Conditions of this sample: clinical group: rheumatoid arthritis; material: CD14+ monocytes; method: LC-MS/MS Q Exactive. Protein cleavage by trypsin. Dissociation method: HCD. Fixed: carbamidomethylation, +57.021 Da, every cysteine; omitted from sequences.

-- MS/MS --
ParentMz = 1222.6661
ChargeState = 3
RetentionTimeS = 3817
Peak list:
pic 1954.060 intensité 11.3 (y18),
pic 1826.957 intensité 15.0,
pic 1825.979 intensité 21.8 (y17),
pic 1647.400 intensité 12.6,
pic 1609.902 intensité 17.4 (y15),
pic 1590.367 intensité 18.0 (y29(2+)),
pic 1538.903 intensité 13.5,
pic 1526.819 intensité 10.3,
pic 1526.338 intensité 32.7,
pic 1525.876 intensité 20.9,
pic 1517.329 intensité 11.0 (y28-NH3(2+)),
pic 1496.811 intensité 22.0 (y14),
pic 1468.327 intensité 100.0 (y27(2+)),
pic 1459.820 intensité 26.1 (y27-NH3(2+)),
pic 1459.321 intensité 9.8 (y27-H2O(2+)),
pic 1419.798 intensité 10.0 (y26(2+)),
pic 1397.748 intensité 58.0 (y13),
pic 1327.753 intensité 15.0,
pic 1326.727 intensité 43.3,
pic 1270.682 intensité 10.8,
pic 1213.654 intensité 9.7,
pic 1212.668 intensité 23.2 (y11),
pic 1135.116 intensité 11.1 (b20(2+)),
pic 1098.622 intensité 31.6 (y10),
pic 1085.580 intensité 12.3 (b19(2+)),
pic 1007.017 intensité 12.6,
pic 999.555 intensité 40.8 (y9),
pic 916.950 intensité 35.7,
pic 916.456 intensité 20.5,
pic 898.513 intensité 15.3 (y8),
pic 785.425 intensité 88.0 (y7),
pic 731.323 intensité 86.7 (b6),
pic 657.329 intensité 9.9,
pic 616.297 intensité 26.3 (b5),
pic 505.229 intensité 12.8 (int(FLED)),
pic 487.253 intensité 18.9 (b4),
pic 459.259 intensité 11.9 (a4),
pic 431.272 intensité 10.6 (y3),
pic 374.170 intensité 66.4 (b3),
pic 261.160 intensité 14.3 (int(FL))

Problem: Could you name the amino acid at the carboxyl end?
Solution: That is lysine (K).

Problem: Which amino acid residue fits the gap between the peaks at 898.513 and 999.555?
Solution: Peak-to-peak difference 101.042; matches threonine (T), residue mass 101.048.

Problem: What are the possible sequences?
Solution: PEFLEDPSVLTKDKLKSELVANNVTLPAGEQRK
Posterior probability: 99%